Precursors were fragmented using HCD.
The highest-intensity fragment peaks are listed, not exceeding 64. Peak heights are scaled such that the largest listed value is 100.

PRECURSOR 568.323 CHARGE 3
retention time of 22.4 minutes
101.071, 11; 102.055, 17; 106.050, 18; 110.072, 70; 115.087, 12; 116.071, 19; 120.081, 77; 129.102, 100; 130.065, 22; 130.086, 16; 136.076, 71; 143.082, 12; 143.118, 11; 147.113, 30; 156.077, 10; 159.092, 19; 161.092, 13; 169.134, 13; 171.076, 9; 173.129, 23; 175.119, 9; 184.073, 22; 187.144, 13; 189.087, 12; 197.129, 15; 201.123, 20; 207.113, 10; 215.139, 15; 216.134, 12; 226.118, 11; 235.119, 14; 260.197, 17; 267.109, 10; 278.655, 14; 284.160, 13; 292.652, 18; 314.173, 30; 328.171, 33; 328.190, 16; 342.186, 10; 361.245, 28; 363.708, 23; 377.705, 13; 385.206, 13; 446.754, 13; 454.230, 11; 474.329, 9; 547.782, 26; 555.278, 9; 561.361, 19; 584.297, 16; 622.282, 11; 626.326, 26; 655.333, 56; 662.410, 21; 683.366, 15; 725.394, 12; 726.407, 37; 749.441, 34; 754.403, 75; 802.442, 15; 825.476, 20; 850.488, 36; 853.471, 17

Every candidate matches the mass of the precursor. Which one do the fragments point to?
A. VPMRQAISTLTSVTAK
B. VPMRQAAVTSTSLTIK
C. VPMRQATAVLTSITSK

The peptide is VPMRQAAVTSTSLTIK (B). Count the b and y ions that match: 6 for A, 16 for B and 7 for C.

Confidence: confident
Peak assignments: {"129.10": "y1-18", "754.40": "b7", "655.33": "PMRQAA internal", "726.41": "a7", "850.49": "y8", "749.44": "y7", "328.17": "b3", "147.11": "y1", "361.25": "y3", "662.41": "y6", "825.48": "a8", "561.36": "y5", "853.47": "b8", "260.20": "y2", "584.30": "PMRQA internal", "130.09": "y1-17", "802.44": "y15^2+", "197.13": "b2", "683.37": "b6", "169.13": "a2", "377.71": "b7^2+", "101.07": "Imm-Q", "342.19": "b6^2+", "474.33": "y4"}